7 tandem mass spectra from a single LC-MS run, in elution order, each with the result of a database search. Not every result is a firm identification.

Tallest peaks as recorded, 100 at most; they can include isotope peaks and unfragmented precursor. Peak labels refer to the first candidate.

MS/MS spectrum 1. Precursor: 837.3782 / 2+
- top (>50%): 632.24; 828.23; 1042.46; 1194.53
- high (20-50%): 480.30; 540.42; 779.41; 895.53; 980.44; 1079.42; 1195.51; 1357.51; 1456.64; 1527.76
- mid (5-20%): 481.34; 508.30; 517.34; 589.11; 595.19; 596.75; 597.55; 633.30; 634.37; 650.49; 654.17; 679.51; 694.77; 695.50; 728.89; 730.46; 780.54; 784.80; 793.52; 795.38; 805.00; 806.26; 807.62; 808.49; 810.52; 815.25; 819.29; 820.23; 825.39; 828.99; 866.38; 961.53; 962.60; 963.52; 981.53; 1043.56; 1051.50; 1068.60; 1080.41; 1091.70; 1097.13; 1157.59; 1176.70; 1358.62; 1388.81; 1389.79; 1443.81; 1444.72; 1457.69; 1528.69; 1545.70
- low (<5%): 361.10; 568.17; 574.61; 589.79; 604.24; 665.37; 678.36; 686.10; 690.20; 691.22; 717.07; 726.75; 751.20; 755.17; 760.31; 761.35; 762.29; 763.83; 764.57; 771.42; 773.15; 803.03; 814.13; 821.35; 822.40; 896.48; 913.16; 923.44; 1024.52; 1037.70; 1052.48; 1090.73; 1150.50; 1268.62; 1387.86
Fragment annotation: y4 = 480.30, y5 = 595.19, y7 = 808.49, y8 = 895.53, y9 = 1042.46, y10 = 1157.59, y13 = 1443.81, b5 = 517.34, b6 = 632.24, b7 = 779.41, b8 = 866.38, b9 = 980.44, b10 = 1079.42, b11 = 1194.53, b12 = 1357.51, b13 = 1456.64, b14 = 1527.76, y9-H2O = 1024.52, y11-NH3 = 1268.62, b7-NH3 = 762.29, a4 = 361.10, a6 = 604.24, a10 = 1051.50, precursor-H2O 2+ = 828.23, b6 13C = 633.30, b7 13C = 780.54, y8 13C = 896.48, b9 13C = 981.53, y9 13C = 1043.56, b10 13C = 1080.41, b11 13C = 1195.51, b12 13C = 1358.62, y13 13C = 1444.72, b13 13C = 1457.69, b14 13C = 1528.69
Assignment: M(+15.99)T(-18.01)SAQDFSNVDYVAK [moderate, 70%] or M(+15.99)TS(-18.01)AQDFSNVDYVAK [very weak, 20%]
These differ only in where the modification sits.
Precursor neutral mass: 1672.742 Da

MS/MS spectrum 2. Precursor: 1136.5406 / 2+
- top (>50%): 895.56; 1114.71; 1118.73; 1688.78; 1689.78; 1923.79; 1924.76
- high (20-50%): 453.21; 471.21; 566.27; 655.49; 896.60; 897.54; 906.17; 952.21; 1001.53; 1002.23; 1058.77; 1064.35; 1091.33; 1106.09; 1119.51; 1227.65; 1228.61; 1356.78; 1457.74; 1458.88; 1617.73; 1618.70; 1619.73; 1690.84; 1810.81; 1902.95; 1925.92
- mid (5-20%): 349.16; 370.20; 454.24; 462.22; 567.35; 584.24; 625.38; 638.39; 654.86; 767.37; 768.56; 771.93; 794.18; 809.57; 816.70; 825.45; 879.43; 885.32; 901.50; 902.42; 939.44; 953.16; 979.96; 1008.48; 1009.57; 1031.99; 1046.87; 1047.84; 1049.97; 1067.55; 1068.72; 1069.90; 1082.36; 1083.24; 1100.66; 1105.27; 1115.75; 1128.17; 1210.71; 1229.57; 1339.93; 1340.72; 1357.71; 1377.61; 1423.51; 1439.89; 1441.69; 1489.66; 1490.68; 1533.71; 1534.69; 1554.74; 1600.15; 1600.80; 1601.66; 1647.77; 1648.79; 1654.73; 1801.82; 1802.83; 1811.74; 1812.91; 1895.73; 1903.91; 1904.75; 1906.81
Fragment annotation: y3 = 349.16, y4 = 462.22, y5 = 625.38, y7 = 895.56, y9 = 1067.55, y10 = 1227.65, y11 = 1356.78, y12 = 1457.74, y13 = 1617.73, y13 2+ = 809.57, y14 = 1688.78, y15 = 1801.82, y15 2+ = 901.50, y16 = 1902.95, y16 2+ = 952.21, y17 2+ = 1001.53, y18 2+ = 1058.77, b3 = 370.20, b4 = 471.21, b6 = 655.49, b12 = 1377.61, b13 = 1533.71, b14 = 1647.77, b15 = 1810.81, b16 = 1923.79, b4-H2O = 453.21, b6-NH3 = 638.39, b16-NH3 = 1906.81, y7 13C = 896.60, y10 13C = 1228.61, y11 13C = 1357.71, y12 13C = 1458.88, b13 13C = 1534.69, y13 13C = 1618.70, b14 13C = 1648.79, y14 13C = 1689.78, y15 13C = 1802.83, b15 13C = 1811.74, y16 13C = 1903.91, b16 13C = 1924.76
Assignment: (+57.02)-VNVTLAC(+57.02)TEC(+57.02)GDRNYITTK [strong, 90%]
Molecular formula: C93H154N28O34S2
Error: +1.9 ppm
Explained intensity: 54%
Precursor neutral mass: 2271.067 Da
Order not shown by the fragments: G11-D12, T17-K19

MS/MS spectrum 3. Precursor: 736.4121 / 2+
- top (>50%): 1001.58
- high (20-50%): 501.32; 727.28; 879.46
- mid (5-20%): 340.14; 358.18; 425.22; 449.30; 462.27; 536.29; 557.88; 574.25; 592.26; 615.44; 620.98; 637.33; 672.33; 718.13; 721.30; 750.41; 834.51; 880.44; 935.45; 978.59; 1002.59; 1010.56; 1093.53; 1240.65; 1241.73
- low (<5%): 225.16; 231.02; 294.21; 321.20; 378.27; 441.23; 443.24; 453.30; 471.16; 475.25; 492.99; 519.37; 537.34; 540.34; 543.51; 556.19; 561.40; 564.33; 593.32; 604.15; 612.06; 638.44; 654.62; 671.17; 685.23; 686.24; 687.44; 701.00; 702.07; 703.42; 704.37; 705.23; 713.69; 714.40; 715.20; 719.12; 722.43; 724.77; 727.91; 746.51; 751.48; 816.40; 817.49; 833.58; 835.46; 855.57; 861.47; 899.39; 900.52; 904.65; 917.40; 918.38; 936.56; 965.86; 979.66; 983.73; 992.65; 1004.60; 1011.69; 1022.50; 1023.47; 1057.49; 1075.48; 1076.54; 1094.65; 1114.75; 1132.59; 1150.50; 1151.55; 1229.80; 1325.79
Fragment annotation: y4 = 462.27, y5 = 561.40, y7 = 833.58, y8 = 904.65, y9 = 1001.58, y9 2+ = 501.32, y10 2+ = 557.88, y11 = 1229.80, y11 2+ = 615.44, y12 2+ = 672.33, b3 = 358.18, b4 = 471.16, b9 = 1010.56, y7-NH3 = 816.40, b2-H2O = 225.16, b3-H2O = 340.14, b9-H2O = 992.65, a4 = 443.24, a5 = 540.34, precursor-H2O 2+ = 727.28, y7-NH3 13C = 817.49, y9 13C = 1002.59, b9 13C = 1011.69
Assignment: EIDIPASK(+57.02)VPAFK [strong, 90%]
Molecular formula: C68H110N16O20
Error: +1.0 ppm
Explained intensity: 50%
Precursor neutral mass: 1470.810 Da
Order not shown by the fragments: S7-K8, P10-K13

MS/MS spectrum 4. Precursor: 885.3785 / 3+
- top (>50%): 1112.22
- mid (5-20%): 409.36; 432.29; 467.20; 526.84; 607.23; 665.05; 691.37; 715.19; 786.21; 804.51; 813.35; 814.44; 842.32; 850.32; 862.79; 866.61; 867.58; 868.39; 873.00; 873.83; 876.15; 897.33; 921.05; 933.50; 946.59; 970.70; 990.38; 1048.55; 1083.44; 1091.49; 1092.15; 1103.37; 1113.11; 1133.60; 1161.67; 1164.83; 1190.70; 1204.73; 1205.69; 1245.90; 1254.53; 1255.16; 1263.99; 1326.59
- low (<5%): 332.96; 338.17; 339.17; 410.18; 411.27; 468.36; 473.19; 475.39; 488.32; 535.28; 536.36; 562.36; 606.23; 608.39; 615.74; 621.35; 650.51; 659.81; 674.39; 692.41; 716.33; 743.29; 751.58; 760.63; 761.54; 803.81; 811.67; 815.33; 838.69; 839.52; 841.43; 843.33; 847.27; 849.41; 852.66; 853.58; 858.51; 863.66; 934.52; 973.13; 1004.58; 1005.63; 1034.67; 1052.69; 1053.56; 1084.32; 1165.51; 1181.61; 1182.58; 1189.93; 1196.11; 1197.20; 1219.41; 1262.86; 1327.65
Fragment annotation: y4 = 432.29, y7 = 866.61, y9 = 1052.69, y10 = 1181.61, y11 2+ = 665.05, y15 2+ = 921.05, b4 = 473.19, b6 = 715.19, b9 = 1048.55, b11 = 1326.59, b18 2+ = 1112.22, b19 2+ = 1161.67, b21 2+ or y21 2+ = 1254.53, b6 13C = 716.33, y9 13C = 1053.56, y10 13C = 1182.58, b11 13C = 1327.65
Assignment: M(+15.99)NND(-18.01)NQVYAYDFEGERYDVGEK [strong, 85%]
Molecular formula: C114H160N30O42S
Error: +4.1 ppm
Explained intensity: 34%
Precursor neutral mass: 2653.114 Da
Order not shown by the fragments: M1-D4, N5-Q6, Y8-A9, Y10-D11, G14-E15, R16-D18, G20-K22

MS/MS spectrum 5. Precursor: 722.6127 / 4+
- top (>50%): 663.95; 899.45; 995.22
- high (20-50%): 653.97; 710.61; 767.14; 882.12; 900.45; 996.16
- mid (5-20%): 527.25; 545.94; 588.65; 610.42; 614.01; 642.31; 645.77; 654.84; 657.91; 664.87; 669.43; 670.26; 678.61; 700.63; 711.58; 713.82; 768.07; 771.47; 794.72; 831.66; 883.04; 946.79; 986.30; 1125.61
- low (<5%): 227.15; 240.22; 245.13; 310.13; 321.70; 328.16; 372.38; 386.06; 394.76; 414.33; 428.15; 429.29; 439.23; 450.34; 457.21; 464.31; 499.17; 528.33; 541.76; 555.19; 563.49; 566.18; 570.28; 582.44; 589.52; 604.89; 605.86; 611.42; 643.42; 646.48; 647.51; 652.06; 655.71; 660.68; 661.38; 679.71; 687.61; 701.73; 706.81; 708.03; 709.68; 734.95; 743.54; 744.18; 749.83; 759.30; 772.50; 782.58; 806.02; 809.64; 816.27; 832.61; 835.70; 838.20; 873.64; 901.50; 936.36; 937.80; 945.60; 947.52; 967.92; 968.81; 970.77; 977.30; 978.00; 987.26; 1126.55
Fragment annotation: y11 2+ = 653.97, y12 2+ = 710.61, y13 2+ = 767.14, y14 2+ = 831.66, y15 2+ = 882.12, y17 2+ = 995.22, y17 3+ = 663.95, b3 = 414.33, b4 = 527.25, b5 = 642.31, b6 = 771.47, b9 = 1125.61, b12 2+ = 734.95, b7 or b15 2+ = 899.45, b4 13C = 528.33, b5 13C = 643.42, b9 13C = 1126.55
Assignment: (+57.02)-AREIDEQPETELLSEYHSFKPVGR [moderate, 65%] or ARE(+57.02)IDEQPETELLSEYHSFKPVGR [very weak, 5%]
These differ only in where the modification sits.
Precursor neutral mass: 2886.422 Da

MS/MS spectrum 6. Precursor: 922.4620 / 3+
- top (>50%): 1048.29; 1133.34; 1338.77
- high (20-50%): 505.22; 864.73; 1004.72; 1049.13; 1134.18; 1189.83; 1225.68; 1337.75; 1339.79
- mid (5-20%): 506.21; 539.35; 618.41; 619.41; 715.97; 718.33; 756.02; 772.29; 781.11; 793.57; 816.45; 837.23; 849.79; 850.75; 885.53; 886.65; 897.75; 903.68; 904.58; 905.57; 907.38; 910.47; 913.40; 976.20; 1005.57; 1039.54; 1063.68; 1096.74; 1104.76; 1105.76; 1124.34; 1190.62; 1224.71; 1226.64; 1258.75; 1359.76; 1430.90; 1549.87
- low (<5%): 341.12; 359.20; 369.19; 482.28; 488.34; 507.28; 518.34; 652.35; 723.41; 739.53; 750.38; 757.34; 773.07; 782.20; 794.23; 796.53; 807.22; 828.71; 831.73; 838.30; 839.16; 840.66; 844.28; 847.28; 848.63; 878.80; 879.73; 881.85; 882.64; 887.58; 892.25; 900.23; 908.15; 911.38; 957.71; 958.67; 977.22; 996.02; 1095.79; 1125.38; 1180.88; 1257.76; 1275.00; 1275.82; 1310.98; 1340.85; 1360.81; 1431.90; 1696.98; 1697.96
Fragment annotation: y5 = 518.34, y7 = 718.33, y8 = 847.28, y10 = 1063.68, y14 2+ = 781.11, y18 2+ = 976.20, y19 2+ = 1004.72, y20 2+ = 1048.29, y21 2+ = 1104.76, y22 2+ = 1133.34, y23 2+ = 1189.83, y23 3+ = 793.57, b8 = 757.34, b4-H2O = 369.19, b5-H2O = 482.28, b6-H2O = 539.35, b7-H2O = 652.35, y14-H2O 2+ or y14-NH3 2+ = 772.29
Assignment: ESGLLGLSGTSSDLRDLSEEAESGKAR picked at isotope +1 [very strong, 99%]
Molecular formula: C112H190N34O47
Explained intensity: 33%
Precursor neutral mass: 2764.364 Da (M+1 peak)
Order not shown by the fragments: E1-L4, T10-D13, L14-L17, S18-E19, A21-E22, S23-R27

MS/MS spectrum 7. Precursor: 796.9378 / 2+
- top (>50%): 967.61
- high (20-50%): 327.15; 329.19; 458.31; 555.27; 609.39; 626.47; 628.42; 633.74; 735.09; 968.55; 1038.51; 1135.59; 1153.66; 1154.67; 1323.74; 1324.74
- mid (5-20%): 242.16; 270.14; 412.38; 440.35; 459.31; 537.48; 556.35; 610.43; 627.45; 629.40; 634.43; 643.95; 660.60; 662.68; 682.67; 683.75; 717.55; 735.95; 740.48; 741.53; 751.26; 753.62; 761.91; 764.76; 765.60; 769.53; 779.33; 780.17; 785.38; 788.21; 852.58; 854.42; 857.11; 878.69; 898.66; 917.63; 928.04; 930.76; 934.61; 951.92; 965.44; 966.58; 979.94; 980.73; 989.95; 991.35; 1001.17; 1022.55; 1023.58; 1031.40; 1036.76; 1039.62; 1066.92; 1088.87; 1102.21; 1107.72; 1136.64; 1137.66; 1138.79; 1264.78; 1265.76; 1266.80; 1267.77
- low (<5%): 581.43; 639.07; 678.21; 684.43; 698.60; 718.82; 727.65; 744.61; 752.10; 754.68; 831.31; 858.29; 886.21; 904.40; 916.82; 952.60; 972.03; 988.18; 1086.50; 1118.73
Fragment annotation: y3 = 329.19, y4 = 458.31, y6 = 628.42, y9 = 967.61, y10 = 1038.51, y11 = 1153.66, y12 2+ = 633.74, y13 = 1323.74, y13 2+ = 662.68, b2 = 270.14, b3 = 327.15, b4 = 440.35, b5 = 555.27, b6 = 626.47, b9 = 965.44, b10 = 1022.55, b11 = 1135.59, b12 = 1264.78, b5-H2O = 537.48, a2 = 242.16, a4 = 412.38, a11 = 1107.72, precursor-H2O 2+ = 788.21, y4 13C = 459.31, b5 13C = 556.35, b6 13C = 627.45, y6 13C = 629.40, b9 13C = 966.58, y9 13C = 968.55, b10 13C = 1023.58, y10 13C = 1039.62, b11 13C = 1136.64, y11 13C = 1154.67, b12 13C = 1265.76, y13 13C = 1324.74
Assignment: (+57.02)-VLGIDAPEIGIEPGR [strong, 90%]
Molecular formula: C70H117N19O23
Error: +2.6 ppm
Explained intensity: 60%
Precursor neutral mass: 1591.861 Da
Order not shown by the fragments: V1-L2, P7-I9, P13-R15

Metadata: The sample material stems from Staphylococcus aureus subsp. aureus str. Newman. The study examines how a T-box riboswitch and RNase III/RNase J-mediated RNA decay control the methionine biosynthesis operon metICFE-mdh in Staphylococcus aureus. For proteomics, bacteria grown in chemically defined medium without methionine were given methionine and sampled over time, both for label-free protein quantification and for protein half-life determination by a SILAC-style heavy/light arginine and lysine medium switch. The sample: strain: Newman; material: cells; medium: chemically defined medium without methionine; treatment: methionine addition after methionine deprivation; dose: 10 mM methionine; time: 60 min after methionine addition; method: Orbitrap Elite, label-free. enzyme=trypsin. MS2 fragmentation method: CID. Expect fragment mass errors of up to 0.5 m/z.